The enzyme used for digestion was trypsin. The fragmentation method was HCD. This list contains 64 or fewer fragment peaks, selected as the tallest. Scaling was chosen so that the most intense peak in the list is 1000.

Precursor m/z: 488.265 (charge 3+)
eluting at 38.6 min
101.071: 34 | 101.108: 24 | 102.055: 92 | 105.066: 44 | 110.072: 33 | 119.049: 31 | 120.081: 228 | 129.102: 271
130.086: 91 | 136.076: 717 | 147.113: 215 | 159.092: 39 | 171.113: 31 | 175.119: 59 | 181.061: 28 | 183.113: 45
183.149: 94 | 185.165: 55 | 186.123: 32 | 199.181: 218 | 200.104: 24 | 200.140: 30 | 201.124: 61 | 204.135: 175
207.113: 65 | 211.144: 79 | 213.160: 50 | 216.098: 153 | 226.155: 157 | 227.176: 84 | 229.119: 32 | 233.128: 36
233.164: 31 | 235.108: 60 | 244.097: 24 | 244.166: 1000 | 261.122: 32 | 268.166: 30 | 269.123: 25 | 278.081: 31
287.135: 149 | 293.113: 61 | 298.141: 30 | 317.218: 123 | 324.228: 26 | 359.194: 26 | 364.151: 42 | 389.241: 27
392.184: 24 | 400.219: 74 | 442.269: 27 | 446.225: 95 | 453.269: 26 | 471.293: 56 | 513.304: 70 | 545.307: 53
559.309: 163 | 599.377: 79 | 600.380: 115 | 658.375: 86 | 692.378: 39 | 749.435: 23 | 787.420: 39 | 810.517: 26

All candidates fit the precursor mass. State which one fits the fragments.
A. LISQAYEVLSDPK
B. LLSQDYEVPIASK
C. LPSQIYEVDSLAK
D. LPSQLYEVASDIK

Candidate A, LISQAYEVLSDPK. Matches among the b and y ions: 10 for A, 3 for B, 2 for C and 2 for D.

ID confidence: confident, 99%
Labelled peaks:
147.113 y1
244.166 y2
359.194 y3
446.225 y4
559.309 y5
658.375 y6
787.420 y7
227.176 b2
442.269 b4
513.304 b5
129.102 y1-H2O
130.086 y1-NH3
226.155 y2-H2O
199.181 a2
183.113 internal-IS-H2O
185.165 internal-VL-CO
200.104 internal-QA
201.124 internal-IS
207.113 internal-AY-CO
213.160 internal-VL
216.098 internal-SQ
229.119 internal-EV
235.108 internal-AY
269.123 internal-SQA-H2O
287.135 internal-SQA
293.113 internal-YE
364.151 internal-AYE
392.184 internal-YEV
400.219 internal-ISQA
101.071 imm Q
101.108 imm K
102.055 imm E
136.076 imm Y